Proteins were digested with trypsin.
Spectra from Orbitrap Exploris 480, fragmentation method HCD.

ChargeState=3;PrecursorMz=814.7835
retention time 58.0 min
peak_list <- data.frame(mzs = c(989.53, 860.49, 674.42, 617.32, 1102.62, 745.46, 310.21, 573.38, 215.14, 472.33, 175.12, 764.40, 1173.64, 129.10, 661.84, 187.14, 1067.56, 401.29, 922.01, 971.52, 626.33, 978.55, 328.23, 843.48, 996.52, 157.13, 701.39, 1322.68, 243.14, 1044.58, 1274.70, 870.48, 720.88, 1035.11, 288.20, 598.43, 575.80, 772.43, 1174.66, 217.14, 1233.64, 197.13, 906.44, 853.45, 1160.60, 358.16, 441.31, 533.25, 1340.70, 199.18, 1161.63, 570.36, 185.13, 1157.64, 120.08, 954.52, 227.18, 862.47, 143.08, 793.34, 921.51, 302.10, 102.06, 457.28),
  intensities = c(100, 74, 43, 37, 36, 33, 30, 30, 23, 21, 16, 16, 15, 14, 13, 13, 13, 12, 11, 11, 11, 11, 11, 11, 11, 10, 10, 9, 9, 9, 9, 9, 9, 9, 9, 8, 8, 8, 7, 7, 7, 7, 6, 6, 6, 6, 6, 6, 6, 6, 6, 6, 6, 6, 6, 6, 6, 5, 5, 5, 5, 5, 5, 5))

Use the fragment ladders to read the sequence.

Given a precursor m/z of 814.7835 and a charge of 3+, the neutral mass equals 2441.329 Da.

y series read C-terminus first; origin at water plus a proton (19.018):
y1 175.12: +156.10 = R
y2 288.20: +113.08 = L/I
y3 401.29: +113.09 = L/I
y4 472.33: +71.04 = A
y5 573.38: +101.05 = T
y6 674.42: +101.04 = T
y7 745.46: +71.04 = A
y8 860.49: +115.03 = D
y9 989.53: +129.04 = E
y10 1102.62: +113.09 = L/I
y12 1274.70: +172.08 = a gap consistent with A + T
From: last y ion; to: whole peptide (MH+); difference: 1167.64 = a gap, left open

Stepping through the b ions from the N-terminus, beginning from a proton (1.007):
b2 215.14: +214.13 = a gap consistent with L/I + T
b3 328.23: +113.09 = L/I
b4 441.31: +113.08 = L/I
b5 570.36: +129.05 = E
b 996.52: +426.16 = a gap, left open
b 1067.56: +71.04 = A
b 1340.70: +273.14 = a gap, left open

Between the cleavages of b 1067.56 and y 1274.70, by the precursor mass: 101.08 = T

That gives {214.13}LLE{426.16}AT{172.08}LEDATTALLR; these steps do not settle the rest. L is written for L/I.

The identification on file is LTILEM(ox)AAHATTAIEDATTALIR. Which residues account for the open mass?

- LT: calculated 214.132, observed 214.13
- M(ox)AAH: calculated 426.169, observed 426.16
- TA: calculated 172.085, observed 172.08
The whole peptide comes to 2441.284 Da, against 2441.329 measured.

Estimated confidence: 0.85
Fragment matches: 175.12: y1+, 288.20: y2+, 401.29: y3+, 472.33: y4+, 573.38: y5+, 674.42: y6+, 745.46: y7+, 860.49: y8+, 989.53: y9+, 1102.62: y10+, 1274.70: y12+, 215.14: b2+, 328.23: b3+, 441.31: b4+, 570.36: b5+, 996.52: b9+, 1067.56: b10+, 1340.70: b13+, 971.52: y9-H2O+, 197.13: b2-H2O+, 310.21: b3-H2O+, 575.80: b11-H2O++, 626.33: b12-H2O++, 1322.68: b13-H2O+, 661.84: b13-H2O++, 187.14: a2+, 143.08: internal-AA, 157.13: internal-AI-CO, 185.13: internal-AI, 199.18: internal-IL-CO, 227.18: internal-IL, 243.14: internal-LE, 358.16: internal-IED, 102.06: immonium E